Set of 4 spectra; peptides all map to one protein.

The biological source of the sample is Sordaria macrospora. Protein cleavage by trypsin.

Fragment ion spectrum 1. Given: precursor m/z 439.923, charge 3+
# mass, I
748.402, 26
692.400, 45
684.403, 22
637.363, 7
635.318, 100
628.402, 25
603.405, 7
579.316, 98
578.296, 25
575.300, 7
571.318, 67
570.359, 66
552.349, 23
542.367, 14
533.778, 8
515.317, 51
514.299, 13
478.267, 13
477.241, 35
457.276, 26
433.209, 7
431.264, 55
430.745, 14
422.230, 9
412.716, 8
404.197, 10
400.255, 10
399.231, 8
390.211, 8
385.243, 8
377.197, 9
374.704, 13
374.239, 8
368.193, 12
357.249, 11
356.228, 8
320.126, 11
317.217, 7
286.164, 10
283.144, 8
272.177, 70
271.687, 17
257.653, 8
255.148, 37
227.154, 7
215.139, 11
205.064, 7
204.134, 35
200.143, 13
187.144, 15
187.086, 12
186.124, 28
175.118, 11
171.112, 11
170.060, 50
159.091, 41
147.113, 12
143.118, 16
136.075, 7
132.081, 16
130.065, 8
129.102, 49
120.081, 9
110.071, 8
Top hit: GKTLGILGM(ox)GGIGK
Confidence in the match: 0.99
Ions assigned: y1 147.113, y2 204.134, y3 317.217, y4 374.239, y5 431.264, y6 578.296, y7 635.318, y8 748.402, y8++ 374.704, b2 186.124, b4 400.255, b5 457.276, b6 570.359, y1-H2O 129.102, y4-H2O 356.228, y6-CH4SO 514.299, y7-CH4SO 571.318, y8-CH4SO 684.403, b6-H2O 552.349, a6 542.367, internal TLGI 385.243

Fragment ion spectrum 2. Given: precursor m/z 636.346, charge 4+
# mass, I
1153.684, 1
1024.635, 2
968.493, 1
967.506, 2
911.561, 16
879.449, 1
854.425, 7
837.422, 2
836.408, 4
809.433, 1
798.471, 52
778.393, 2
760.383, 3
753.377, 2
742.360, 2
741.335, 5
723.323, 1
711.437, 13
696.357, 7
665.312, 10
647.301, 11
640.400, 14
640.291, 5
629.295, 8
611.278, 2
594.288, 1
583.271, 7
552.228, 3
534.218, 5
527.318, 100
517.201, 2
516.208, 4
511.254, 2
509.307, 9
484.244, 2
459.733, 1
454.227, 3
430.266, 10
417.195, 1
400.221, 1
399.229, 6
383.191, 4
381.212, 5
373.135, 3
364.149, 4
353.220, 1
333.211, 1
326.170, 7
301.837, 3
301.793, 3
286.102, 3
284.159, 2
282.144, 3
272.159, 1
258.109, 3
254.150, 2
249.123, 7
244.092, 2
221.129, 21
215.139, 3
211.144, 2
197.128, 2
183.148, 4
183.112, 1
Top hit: TFDSTLLTGPLDQELISALPPSVK
Confidence in the match: 0.99
Ions assigned: y3 333.211, y4 430.266, y5 527.318, y6 640.400, y7 711.437, y8 798.471, y9 911.561, y10 1024.635, y11 1153.684, b2 249.123, b3 364.149, b5 552.228, b6 665.312, b7 778.393, b8 879.449, y5-H2O 509.307, b5-H2O 534.218, b6-H2O 647.301, b7-H2O 760.383, a2 221.129, internal PL-CO 183.148, internal TL-H2O 197.128, internal PL 211.144, internal TL 215.139, internal DQ 244.092, internal LTG-H2O 254.150, internal QE 258.109, internal LTG 272.159, internal PPS 282.144, internal PSV 284.159, internal PLD 326.170, internal DQE 373.135, internal PPSV 381.212, internal GPLD 383.191, internal DSTL 417.195, internal PLDQ 454.227, internal PLDQE 583.271, internal PLDQEL 696.357

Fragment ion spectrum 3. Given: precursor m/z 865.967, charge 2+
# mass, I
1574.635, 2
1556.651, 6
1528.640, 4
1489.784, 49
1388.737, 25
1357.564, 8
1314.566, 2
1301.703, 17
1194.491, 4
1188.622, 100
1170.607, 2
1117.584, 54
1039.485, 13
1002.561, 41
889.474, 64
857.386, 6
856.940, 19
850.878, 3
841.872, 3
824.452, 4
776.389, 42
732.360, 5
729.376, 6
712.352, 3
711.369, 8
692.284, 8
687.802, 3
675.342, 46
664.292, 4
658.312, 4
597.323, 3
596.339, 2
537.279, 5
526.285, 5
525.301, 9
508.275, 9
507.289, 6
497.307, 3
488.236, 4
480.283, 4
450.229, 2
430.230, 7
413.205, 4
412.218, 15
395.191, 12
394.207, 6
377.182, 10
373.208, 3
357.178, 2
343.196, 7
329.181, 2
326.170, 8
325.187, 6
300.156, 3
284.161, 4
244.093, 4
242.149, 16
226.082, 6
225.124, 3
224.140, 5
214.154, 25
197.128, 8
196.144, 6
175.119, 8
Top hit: QITSIADIITPQSTSR
Confidence in the match: 0.99
Ions assigned: y1 175.119, y4 450.229, y6 675.342, y7 776.389, y8 889.474, y9 1002.561, y10 1117.584, y11 1188.622, y12 1301.703, y13 1388.737, y14 1489.784, b2 242.149, b3 343.196, b4 430.230, b7 729.376, y6-NH3 658.312, y11-H2O 1170.607, b2-H2O 224.140, b2-NH3 225.124, b3-H2O 325.187, b3-NH3 326.170, b4-H2O 412.218, b4-NH3 413.205, b5-H2O 525.301, b5-NH3 526.285, b6-H2O 596.339, b6-NH3 597.323, b7-H2O 711.369, b7-NH3 712.352, b8-H2O 824.452, a2 214.154, internal IAD 300.156, internal TSIA 373.208

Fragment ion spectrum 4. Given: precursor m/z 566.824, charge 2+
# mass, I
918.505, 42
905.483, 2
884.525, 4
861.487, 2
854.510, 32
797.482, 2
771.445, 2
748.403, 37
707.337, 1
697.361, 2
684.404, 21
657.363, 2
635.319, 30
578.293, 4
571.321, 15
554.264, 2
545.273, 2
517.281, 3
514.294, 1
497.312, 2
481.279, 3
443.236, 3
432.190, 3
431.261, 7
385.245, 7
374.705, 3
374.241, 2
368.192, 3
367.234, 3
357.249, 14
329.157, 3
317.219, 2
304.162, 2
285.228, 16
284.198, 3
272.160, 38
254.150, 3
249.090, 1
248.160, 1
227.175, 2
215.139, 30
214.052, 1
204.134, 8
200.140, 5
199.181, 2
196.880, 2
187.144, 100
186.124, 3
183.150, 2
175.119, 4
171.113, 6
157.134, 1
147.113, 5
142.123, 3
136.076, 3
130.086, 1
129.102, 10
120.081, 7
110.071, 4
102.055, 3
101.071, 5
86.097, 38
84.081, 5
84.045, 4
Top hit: TLGILGM(ox)GGIGK
Confidence in the match: 0.99
Ions assigned: y1 147.113, y2 204.134, y3 317.219, y4 374.241, y5 431.261, y6 578.293, y7 635.319, y8 748.403, y8++ 374.705, y9 861.487, y10 918.505, b2 215.139, b3 272.160, b4 385.245, y1-H2O 129.102, y1-NH3 130.086, y2-H2O 186.124, y7-CH4SO 571.321, y8-CH4SO 684.404, y10-CH4SO 854.510, b3-H2O 254.150, b4-H2O 367.234, a2 187.144, a4 357.249, internal LG 171.113, internal IL-CO 199.181, internal IL 227.175, internal LGI 284.198, immonium K-NH3 84.081, immonium L/I 86.097

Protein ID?
Glyoxylate reductase (SMACR_03031, A0A8S8ZVV4).

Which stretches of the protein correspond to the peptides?
QITSIADIITPQSTSR (41-56), TFDSTLLTGPLDQELISALPPSVK (77-100), GKTLGILGMGGIGK (188-201), TLGILGMGGIGK (190-201).

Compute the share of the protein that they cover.
The protein has 385 residues and they cover 54 of them (14%).